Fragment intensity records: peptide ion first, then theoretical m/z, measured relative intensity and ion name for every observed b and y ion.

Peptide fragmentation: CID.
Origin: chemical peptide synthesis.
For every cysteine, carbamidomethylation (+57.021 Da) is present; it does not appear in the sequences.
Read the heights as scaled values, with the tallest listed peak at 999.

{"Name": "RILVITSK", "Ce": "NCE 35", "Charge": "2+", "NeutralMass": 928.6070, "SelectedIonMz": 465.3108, "peaks": [[595.43, 999, "b5"], [696.48, 785, "b6"], [783.51, 606, "b7"], [335.19, 464, "y3"], [234.14, 428, "y2"], [482.34, 392, "b4"], [147.11, 214, "y1"], [448.28, 214, "y4"], [383.28, 178, "b3"], [773.51, 107, "y7"], [348.74, 71, "b6++"], [547.34, 71, "y5"], [660.43, 71, "y6"]]}

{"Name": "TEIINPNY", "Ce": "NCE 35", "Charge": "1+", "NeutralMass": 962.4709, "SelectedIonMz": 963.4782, "peaks": [[393.18, 999, "y3"], [571.31, 689, "b5"], [507.22, 649, "y4"], [620.30, 200, "y5"], [733.39, 170, "y6"], [782.40, 170, "b7"], [457.27, 120, "b4"], [344.18, 100, "b3"], [668.36, 80, "b6"], [296.12, 30, "y2"], [862.43, 30, "y7"]]}

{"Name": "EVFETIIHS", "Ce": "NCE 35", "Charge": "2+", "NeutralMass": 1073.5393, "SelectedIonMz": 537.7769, "peaks": [[570.32, 999, "y5"], [423.72, 809, "y7++"], [469.28, 725, "y4"], [356.19, 595, "y3"], [846.44, 595, "y7"], [699.37, 380, "y6"], [485.26, 321, "b8++"], [243.11, 297, "y2"], [229.12, 178, "b2"], [505.23, 59, "b4"], [606.28, 48, "b5"], [719.36, 48, "b6"], [832.45, 48, "b7"], [376.19, 36, "b3"], [473.26, 36, "y8++"], [350.19, 24, "y6++"]]}

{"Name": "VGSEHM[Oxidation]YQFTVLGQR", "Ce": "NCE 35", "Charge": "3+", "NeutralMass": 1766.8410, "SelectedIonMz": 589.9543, "peaks": [[473.28, 999, "y4"], [360.20, 829, "y3"], [572.35, 649, "y5"], [704.83, 649, "b12++"], [648.29, 599, "b11++"], [474.77, 380, "y8++"], [673.40, 300, "y6"], [820.47, 250, "y7"], [548.23, 240, "b9++"], [598.76, 170, "b10++"], [797.37, 80, "b14++"], [806.38, 80, "y13++"], [834.89, 70, "y14++"], [948.53, 70, "y8"], [733.34, 60, "b13++"], [303.18, 50, "y2"], [556.30, 50, "y9++"], [410.74, 40, "y7++"], [510.23, 40, "b5"], [1095.46, 40, "b9"], [329.14, 30, "b6++"], [657.27, 30, "b6"], [762.87, 30, "y12++"], [175.12, 20, "y1"], [337.20, 20, "y6++"], [373.17, 20, "b4"], [698.35, 20, "y11++"], [244.13, 10, "b3"], [286.68, 10, "y5++"], [1196.50, 10, "b10"], [1295.57, 10, "b11"]]}

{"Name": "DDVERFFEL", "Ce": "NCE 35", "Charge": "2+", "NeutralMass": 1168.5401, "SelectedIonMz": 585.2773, "peaks": [[519.73, 999, "b8++"], [909.41, 420, "b7"], [1038.45, 410, "b8"], [527.76, 240, "y8++"], [762.34, 150, "b6"], [840.43, 140, "y6"], [615.27, 100, "b5"], [261.14, 80, "y2"], [470.25, 80, "y7++"], [555.28, 80, "y4"], [711.38, 80, "y5"], [939.49, 60, "y7"], [408.21, 50, "y3"], [330.13, 40, "b3"], [455.21, 40, "b7++"], [459.17, 40, "b4"], [231.06, 20, "b2"], [381.67, 10, "b6++"]]}

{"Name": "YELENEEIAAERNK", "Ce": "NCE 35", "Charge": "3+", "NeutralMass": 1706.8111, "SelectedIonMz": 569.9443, "peaks": [[708.36, 999, "y12++"], [293.11, 100, "b2"], [772.88, 100, "y13++"], [651.82, 70, "y11++"], [587.30, 40, "y10++"]]}

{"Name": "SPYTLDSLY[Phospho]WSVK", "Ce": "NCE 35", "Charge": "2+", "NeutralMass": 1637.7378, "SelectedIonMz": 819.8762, "peaks": [[1077.47, 999, "y8"], [962.44, 779, "y7"], [762.32, 599, "y5"], [1190.55, 450, "y9"], [1291.60, 450, "y10"], [677.31, 430, "b6"], [727.83, 310, "y11++"], [519.29, 260, "y4"], [875.41, 220, "y6"], [776.36, 210, "y12++"], [562.29, 170, "b5"], [449.20, 160, "b4"], [764.35, 140, "b7"], [1120.46, 140, "b9"], [348.16, 120, "b3"], [877.43, 110, "b8"], [333.21, 80, "y3"], [1454.66, 80, "y11"], [1306.54, 60, "b10"], [1492.64, 50, "b12"], [646.30, 40, "y10++"], [1393.57, 30, "b11"], [595.78, 20, "y9++"], [246.18, 10, "y2"], [539.24, 10, "y8++"]]}

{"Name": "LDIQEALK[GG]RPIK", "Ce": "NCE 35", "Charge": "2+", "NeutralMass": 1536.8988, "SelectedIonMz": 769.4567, "peaks": [[655.40, 999, "y10++"], [712.91, 250, "y11++"], [939.61, 180, "y7"], [755.49, 170, "y5"], [1068.65, 160, "y8"], [868.57, 150, "y6"], [513.35, 130, "y4"], [599.30, 130, "b5"], [1181.66, 120, "b9"], [357.25, 90, "y3"], [670.34, 70, "b6"], [696.40, 70, "b11++"], [1391.80, 50, "b11"], [470.26, 40, "b4"], [534.83, 40, "y8++"], [1025.56, 40, "b8"], [1196.71, 40, "y9"], [591.34, 30, "b9++"], [639.86, 30, "b10++"], [342.20, 20, "b3"], [1278.72, 20, "b10"], [434.79, 10, "y6++"], [783.42, 10, "b7"]]}

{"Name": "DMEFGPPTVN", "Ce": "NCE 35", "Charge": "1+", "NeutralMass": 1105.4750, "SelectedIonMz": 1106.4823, "peaks": [[974.43, 999, "b9"], [527.28, 270, "y5"], [584.30, 150, "y6"], [875.36, 140, "b8"], [731.37, 120, "y7"], [860.41, 40, "y8"], [991.46, 40, "y9"], [677.26, 10, "b6"], [774.31, 10, "b7"]]}

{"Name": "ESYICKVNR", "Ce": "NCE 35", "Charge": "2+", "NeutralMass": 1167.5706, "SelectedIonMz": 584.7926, "peaks": [[676.36, 999, "y5"], [476.76, 679, "y7++"], [520.27, 659, "y8++"], [516.33, 360, "y4"], [789.44, 360, "y6"], [388.23, 350, "y3"], [289.16, 260, "y2"], [395.22, 190, "y6++"], [338.68, 150, "y5++"], [380.15, 140, "b3"], [952.50, 120, "y7"], [880.42, 70, "b7"], [994.47, 50, "b8"], [175.12, 40, "y1"], [493.23, 40, "b4"], [653.26, 30, "b5"], [217.08, 20, "b2"], [391.18, 20, "b6++"], [497.74, 20, "b8++"], [781.35, 20, "b6"], [1039.54, 10, "y8"]]}

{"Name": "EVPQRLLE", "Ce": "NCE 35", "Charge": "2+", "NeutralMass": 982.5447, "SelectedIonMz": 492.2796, "peaks": [[378.22, 999, "y6++"], [755.44, 280, "y6"], [418.75, 80, "b7++"], [229.12, 70, "b2"], [836.50, 70, "b7"], [148.06, 60, "y1"], [261.14, 60, "y2"], [530.33, 40, "y4"], [723.41, 30, "b6"], [427.76, 20, "y7++"], [374.23, 10, "y3"]]}

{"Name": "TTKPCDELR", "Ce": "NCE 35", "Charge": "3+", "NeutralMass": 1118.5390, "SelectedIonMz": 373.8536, "peaks": [[459.23, 999, "y7++"], [509.75, 926, "y8++"], [288.20, 97, "y2"], [352.16, 97, "b6++"], [175.12, 73, "y1"], [203.10, 73, "b2"], [395.18, 73, "y6++"], [789.36, 73, "y6"], [417.25, 49, "y3"], [532.27, 49, "y4"]]}

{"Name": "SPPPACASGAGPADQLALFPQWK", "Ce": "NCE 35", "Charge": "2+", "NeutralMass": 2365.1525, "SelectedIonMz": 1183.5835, "peaks": [[1091.54, 999, "y21++"], [558.30, 230, "y4"], [1470.77, 120, "y13"], [1130.64, 110, "y9"], [705.37, 100, "y5"], [1808.86, 100, "b19"], [1236.53, 70, "b14"], [1413.75, 60, "y12"], [1661.80, 60, "b18"], [818.46, 50, "y6"], [889.49, 50, "y7"], [896.39, 50, "b10"], [1598.83, 50, "y15"], [1685.86, 50, "y16"], [1140.07, 40, "y22++"], [1477.67, 40, "b16"], [1541.81, 30, "y14"], [1548.71, 30, "b17"], [681.30, 20, "b7"], [878.95, 20, "y17++"], [953.41, 20, "b11"], [1002.58, 20, "y8"], [1121.50, 20, "b13"], [1245.66, 20, "y10"], [1364.59, 20, "b15"], [1756.90, 20, "y17"], [768.33, 10, "b8"], [1916.93, 10, "y18"]]}